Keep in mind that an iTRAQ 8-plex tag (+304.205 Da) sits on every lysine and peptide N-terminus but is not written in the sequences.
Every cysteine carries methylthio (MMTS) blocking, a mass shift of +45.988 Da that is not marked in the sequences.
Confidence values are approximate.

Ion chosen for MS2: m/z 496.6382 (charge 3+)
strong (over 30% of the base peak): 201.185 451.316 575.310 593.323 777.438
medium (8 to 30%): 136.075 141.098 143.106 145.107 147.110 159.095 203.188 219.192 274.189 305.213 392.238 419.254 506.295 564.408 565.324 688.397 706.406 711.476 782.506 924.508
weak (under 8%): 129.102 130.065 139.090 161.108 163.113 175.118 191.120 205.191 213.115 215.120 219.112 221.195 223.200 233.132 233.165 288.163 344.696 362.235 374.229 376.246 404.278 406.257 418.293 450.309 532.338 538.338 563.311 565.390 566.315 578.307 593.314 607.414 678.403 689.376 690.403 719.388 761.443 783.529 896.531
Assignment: SNSLAFIK, confident, 99%
Mods: only the fixed ones; Formula: C54[13C]14H114N16[15N]2O18; Share of listed intensity explained: 54%; Bond coverage: 7 of 7; From protein: Cytoplasmic dynein 1 heavy chain 1 (DYNC1H1, Q14204); Organism: Homo sapiens; Neutral mass: 1486.893 Da; Order taken from the database: none
Matched peaks:
451.32: y1
564.41: y2
711.48: y3
782.51: y4
392.24: b1
506.30: b2
593.32: b3
706.41: b4
777.44: b5
924.51: b6
274.19: y2-NH3++
575.31: b3-H2O
688.40: b4-H2O
689.38: b4-NH3
565.32: a3
191.12: internal-AF-CO
219.11: internal-AF
305.21: whole tag

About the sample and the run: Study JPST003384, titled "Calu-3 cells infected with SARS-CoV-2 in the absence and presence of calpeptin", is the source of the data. Sample organism: Homo sapiens. The protease here was trypsin. Mass spectrometer used: TripleTOF 5600.